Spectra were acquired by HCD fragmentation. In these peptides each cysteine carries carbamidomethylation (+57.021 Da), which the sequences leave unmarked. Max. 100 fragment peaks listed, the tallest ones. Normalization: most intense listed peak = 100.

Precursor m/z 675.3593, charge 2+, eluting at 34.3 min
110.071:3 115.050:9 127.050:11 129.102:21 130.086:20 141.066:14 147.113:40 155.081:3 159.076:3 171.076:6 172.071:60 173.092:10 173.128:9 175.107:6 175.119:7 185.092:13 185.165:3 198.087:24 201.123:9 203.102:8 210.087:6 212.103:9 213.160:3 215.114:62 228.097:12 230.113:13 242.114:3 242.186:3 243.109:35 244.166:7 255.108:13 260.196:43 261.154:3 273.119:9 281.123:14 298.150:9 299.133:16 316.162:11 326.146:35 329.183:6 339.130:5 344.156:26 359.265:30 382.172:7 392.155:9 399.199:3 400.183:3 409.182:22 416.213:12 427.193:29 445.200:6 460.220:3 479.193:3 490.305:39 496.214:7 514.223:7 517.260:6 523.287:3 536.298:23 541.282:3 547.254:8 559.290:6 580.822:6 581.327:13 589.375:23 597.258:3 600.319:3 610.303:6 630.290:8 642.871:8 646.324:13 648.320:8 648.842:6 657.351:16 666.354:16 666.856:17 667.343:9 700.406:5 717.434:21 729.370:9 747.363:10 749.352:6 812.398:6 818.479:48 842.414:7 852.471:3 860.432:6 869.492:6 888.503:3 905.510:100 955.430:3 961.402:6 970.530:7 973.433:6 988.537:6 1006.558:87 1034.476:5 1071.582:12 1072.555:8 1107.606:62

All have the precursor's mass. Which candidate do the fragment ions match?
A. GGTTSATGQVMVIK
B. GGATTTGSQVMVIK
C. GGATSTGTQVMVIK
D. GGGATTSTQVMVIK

D (GGGATTSTQVMVIK). Series b and y, matched ions: 7 for A, 7 for B, 8 for C and 15 for D.

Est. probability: 0.99
Matched peaks: 147.11 [y1], 260.20 [y2], 359.27 [y3], 490.31 [y4], 589.38 [y5], 717.43 [y6], 818.48 [y7], 905.51 [y8], 1006.56 [y9], 1107.61 [y10], 115.05 [b2], 172.07 [b3], 243.11 [b4], 344.16 [b5], 445.20 [b6], 129.10 [y1-H2O], 130.09 [y1-NH3], 242.19 [y2-H2O], 700.41 [y6-NH3], 580.82 [y11-H2O^2+], 326.15 [b5-H2O], 427.19 [b6-H2O], 514.22 [b7-H2O], 973.43 [b11-H2O], 215.11 [a4], 316.16 [a5], 666.35 [precursor-H2O^2+], 155.08 [internal-AT-H2O], 173.09 [internal-AT], 175.11 [internal-TT-CO], 185.09 [internal-TT-H2O], 185.17 [internal-VI-CO], 203.10 [internal-TT], 212.10 [internal-TQ-H2O], 213.16 [internal-VI], 230.11 [internal-TQ], 329.18 [internal-TQV], 416.21 [internal-STQV], 460.22 [internal-TQVM], 666.86 [precursor-H2O^2+ 13C]